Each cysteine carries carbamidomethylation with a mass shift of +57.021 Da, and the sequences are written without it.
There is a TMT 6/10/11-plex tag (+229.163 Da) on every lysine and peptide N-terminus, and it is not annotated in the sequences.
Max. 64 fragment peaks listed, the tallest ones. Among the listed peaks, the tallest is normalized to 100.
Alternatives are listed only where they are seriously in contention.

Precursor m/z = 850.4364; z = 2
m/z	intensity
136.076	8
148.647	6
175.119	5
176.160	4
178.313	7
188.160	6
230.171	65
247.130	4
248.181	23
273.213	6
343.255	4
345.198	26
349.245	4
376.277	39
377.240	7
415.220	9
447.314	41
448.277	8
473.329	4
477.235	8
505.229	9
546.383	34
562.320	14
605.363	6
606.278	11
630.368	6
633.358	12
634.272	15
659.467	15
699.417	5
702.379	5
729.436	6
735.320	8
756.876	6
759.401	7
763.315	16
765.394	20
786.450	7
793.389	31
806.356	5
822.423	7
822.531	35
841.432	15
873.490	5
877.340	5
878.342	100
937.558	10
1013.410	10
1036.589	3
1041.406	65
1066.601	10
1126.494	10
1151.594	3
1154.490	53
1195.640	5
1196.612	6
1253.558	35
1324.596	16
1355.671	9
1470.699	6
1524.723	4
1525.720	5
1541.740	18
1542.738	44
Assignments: 878.342 b5 | 1041.406 b6 | 230.171 whole tag | 1154.490 b7 | 447.314 y2 | 376.277 y1 | 1253.558 b8 | 822.531 y5 | 546.383 y3 | 345.198 b1 | 1324.596 b9 | 763.315 b4 | 634.272 b3 | 841.432 p-H2O++ | 659.467 y4 | 606.278 a3 | 937.558 y6 | 1013.410 a6 | 1126.494 a7 | 1066.601 y7 | 505.229 b2 | 1355.671 y9 | 477.235 a2 | 735.320 a4 | 136.076 Imm-Y | 1195.640 y8
Sequences that fit:
1. DCEEDYIVAK (99%)
Molecular formula: C68[13C]8H120N14[15N]2O25S
Bond coverage: 9 of 9
Stretches of unproven order: none

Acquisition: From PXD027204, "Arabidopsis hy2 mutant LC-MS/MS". Organism(s): Arabidopsis thaliana. Sample conditions: strain: Col-4; material: seedlings; genotype: wild type; medium: half-strength Murashige and Skoog, 1% sucrose, agar; fraction: 5. Peptides were produced with trypsin as the protease. Mass spectrometer: Orbitrap Fusion Lumos. Fragmentation method: HCD.